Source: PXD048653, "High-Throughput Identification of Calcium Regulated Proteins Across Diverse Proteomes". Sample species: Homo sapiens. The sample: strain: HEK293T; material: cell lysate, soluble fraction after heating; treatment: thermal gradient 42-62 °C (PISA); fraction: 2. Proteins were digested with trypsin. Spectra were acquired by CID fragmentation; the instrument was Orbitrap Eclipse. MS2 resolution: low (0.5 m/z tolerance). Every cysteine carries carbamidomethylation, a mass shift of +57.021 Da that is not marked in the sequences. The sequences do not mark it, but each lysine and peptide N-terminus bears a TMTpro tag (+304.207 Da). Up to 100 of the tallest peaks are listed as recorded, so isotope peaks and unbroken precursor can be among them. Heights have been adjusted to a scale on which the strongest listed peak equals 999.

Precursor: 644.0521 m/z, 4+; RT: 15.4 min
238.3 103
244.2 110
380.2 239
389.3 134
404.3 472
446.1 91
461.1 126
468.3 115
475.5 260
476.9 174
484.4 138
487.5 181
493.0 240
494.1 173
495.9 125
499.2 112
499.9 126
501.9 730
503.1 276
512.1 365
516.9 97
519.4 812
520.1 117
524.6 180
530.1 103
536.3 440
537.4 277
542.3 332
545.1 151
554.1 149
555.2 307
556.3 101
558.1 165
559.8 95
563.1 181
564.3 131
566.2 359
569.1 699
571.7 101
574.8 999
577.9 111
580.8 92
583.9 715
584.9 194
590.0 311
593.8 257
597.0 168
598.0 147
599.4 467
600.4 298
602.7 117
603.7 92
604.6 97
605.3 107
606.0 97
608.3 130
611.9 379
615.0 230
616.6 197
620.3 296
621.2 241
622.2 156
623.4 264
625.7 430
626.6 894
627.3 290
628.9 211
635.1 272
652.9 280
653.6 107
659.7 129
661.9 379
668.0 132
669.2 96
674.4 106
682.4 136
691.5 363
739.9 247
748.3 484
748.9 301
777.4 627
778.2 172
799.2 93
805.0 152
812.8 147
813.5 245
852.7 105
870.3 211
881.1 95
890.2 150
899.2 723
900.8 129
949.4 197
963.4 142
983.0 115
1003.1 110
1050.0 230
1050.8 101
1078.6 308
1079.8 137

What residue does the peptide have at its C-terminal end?
Arginine, symbol R.

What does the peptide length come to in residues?
Its length is 16 residues.

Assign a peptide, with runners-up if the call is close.
VDEEGDENEDDKDYHR (prob. 0.99)

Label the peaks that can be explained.
404.3 b1
512.1 y5 2+
519.4 b2
542.3 y10 3+
597.0 b8 2+
691.5 y8 2+
748.3 y9 2+
777.4 b4
778.2 b4 isotope
812.8 y10 2+
870.3 y11 2+
899.2 y12 2+
949.4 b6
963.4 y13 2+
1050.0 b13 2+
1078.6 b7
1079.8 b7 isotope

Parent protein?
Polycomb group RING finger protein 5 (PCGF5, Q86SE9), residues 119 to 134.

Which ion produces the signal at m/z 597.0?
The ion observed at m/z 597.0 is b8 2+. It represents the first 8 residues (VDEEGDEN), charge 2+.